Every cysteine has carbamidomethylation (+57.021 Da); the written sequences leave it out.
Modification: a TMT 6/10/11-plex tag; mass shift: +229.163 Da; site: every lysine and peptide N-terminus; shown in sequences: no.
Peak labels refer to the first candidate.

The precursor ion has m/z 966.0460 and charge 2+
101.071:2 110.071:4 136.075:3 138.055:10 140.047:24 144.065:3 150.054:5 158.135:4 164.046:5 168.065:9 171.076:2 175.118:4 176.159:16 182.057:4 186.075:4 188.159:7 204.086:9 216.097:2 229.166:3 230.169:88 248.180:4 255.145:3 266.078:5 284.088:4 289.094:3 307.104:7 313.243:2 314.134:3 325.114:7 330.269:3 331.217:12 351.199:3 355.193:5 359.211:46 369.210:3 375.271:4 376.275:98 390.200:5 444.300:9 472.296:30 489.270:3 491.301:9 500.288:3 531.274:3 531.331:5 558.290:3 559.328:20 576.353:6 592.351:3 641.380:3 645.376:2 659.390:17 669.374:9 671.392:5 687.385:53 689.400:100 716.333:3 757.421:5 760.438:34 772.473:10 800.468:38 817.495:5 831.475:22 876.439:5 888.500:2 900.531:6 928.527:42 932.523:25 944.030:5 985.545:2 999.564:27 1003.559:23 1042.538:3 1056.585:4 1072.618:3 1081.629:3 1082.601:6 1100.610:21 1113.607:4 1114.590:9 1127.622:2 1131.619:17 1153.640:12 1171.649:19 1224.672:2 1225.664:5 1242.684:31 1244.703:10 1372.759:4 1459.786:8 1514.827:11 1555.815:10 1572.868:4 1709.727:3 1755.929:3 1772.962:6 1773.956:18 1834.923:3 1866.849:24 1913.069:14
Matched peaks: 376.28 y1 | 491.30 y2 | 592.35 y3 | 689.40 y4 | 760.44 y5 | 831.48 y6 | 932.52 y7 | 1003.56 y8 | 1131.62 y9 | 1244.70 y10 | 1372.76 y11 | 1459.79 y12 | 1572.87 y13 | 359.21 b1 | 472.30 b2 | 559.33 b3 | 687.39 b4 | 800.47 b5 | 928.53 b6 | 999.56 b7 | 1100.61 b8 | 1171.65 b9 | 1242.68 b10 | 1555.82 b13 | 671.39 y4-18 | 985.55 y8-18 | 1113.61 y9-18 | 1114.59 y9-17 | 669.37 b4-18 | 1082.60 b8-18 | 1153.64 b9-18 | 1224.67 b10-18 | 1225.66 b10-17 | 331.22 a1 | 444.30 a2 | 531.33 a3 | 659.39 a4 | 772.47 a5 | 900.53 a6 | 1072.62 a8 | 216.10 int. SQ | 314.13 int. PTD | 101.07 immonium Q | 230.17 cleaved tag
Call: ELSQLQATAAPTDK, secure
Modifications: only the fixed ones; Formula: C78[13C]8H145N19[15N]2O28; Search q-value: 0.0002; Taxon: Nematostella vectensis; Measured neutral mass: 1930.077 Da; Order not fixed by the main ion series: none

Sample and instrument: Sample: Nematostella vectensis. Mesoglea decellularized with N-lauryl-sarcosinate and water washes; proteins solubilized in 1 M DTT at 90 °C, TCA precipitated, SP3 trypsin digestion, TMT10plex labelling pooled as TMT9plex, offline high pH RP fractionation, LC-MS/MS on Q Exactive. Recorded for this sample: material: decellularized mesoglea (extracellular matrix). Protease: trypsin. Spectra from Q Exactive.